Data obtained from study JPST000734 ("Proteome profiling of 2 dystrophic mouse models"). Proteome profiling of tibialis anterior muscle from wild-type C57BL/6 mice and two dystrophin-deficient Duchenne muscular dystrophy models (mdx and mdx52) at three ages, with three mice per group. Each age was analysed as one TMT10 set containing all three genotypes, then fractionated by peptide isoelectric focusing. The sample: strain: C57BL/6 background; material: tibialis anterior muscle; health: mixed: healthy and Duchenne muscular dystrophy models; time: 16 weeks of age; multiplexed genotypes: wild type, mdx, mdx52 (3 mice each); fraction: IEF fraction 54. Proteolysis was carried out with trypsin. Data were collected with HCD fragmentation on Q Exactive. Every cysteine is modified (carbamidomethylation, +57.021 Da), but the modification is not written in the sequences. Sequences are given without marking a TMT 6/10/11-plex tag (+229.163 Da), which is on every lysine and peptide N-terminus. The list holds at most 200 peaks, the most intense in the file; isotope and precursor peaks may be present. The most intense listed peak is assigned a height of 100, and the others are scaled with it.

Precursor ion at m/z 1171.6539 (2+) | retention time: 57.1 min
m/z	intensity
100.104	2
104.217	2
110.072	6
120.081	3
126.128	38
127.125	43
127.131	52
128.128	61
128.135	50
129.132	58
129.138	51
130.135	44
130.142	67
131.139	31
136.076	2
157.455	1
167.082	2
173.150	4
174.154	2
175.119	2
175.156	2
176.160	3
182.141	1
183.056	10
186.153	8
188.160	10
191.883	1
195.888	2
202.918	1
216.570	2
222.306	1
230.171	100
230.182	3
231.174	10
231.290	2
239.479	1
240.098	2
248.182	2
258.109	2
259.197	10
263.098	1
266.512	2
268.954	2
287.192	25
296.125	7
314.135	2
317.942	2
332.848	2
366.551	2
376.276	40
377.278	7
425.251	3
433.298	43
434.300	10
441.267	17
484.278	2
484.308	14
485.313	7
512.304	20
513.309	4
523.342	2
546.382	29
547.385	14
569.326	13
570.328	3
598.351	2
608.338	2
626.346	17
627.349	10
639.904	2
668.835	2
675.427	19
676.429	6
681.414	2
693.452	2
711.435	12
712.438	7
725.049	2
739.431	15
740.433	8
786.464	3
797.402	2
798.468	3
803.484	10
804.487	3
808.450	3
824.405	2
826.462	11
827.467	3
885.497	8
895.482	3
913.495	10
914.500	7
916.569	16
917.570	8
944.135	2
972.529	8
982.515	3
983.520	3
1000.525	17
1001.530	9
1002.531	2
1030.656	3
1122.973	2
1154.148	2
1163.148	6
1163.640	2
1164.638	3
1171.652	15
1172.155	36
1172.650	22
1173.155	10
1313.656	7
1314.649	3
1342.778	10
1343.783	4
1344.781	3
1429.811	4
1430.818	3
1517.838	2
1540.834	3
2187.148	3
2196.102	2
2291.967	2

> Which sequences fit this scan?
GPGAGGLSSSPSEILQELGK - firm

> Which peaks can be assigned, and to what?
126.128 (reporter ion) | 127.125 (reporter ion) | 127.131 (reporter ion) | 128.128 (reporter ion) | 128.135 (reporter ion) | 129.132 (reporter ion) | 129.138 (reporter ion) | 130.135 (reporter ion) | 130.142 (reporter ion) | 131.139 (reporter ion) | 230.171 (whole tag) | 231.174 (whole tag isotope) | 240.098 (int(QE-H2O)) | 258.109 (int(QE)) | 259.197 (a(1)) | 287.192 (b(1)) | 296.125 (int(PSE-H2O)) | 314.135 (int(PSE)) | 376.276 (y(1)) | 377.278 (y(1) isotope) | 433.298 (y(2)) | 434.300 (y(2) isotope) | 441.267 (b(3)) | 484.278 (int(EILQ)) | 484.308 (a(4)) | 485.313 (a(4) isotope) | 512.304 (b(4)) | 513.309 (b(4) isotope) | 546.382 (y(3)) | 547.385 (y(3) isotope) | 569.326 (b(5)) | 570.328 (b(5) isotope) | 598.351 (a(6)) | 608.338 (b(6)-H2O) | 626.346 (b(6)) | 627.349 (b(6) isotope) | 675.427 (y(4)) | 676.429 (y(4) isotope) | 711.435 (a(7)) | 712.438 (a(7) isotope) | 739.431 (b(7)) | 740.433 (b(7) isotope) | 786.464 (y(5)-NH3) | 798.468 (a(8)) | 803.484 (y(5)) | 804.487 (y(5) isotope) | 808.450 (b(8)-H2O) | 826.462 (b(8)) | 827.467 (b(8) isotope) | 885.497 (a(9)) | 895.482 (b(9)-H2O) | 913.495 (b(9)) | 914.500 (b(9) isotope) | 916.569 (y(6)) | 917.570 (y(6) isotope) | 972.529 (a(10)) | 982.515 (b(10)-H2O) | 983.520 (b(10)-H2O isotope) | 1000.525 (b(10)) | 1001.530 (b(10) isotope) | 1002.531 (b(10) 2nd isotope) | 1163.148 (precursor-NH3++) | 1163.640 (precursor-NH3++ isotope) | 1171.652 (precursor++) | 1172.155 (precursor++ isotope) | 1172.650 (precursor++ 2nd isotope) | 1173.155 (precursor++ 3rd isotope) | 1313.656 (b(13)) | 1314.649 (b(13) isotope) | 1342.778 (y(10)) | 1343.783 (y(10) isotope) | 1344.781 (y(10) 2nd isotope) | 1429.811 (y(11)) | 1430.818 (y(11) isotope)

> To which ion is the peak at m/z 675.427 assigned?
m/z 675.427 corresponds to y(4), i.e. the last 4 residues (ELGK), charge 1+.

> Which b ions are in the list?
b1, b3, b4, b5, b6, b7, b8, b9, b10 and b13.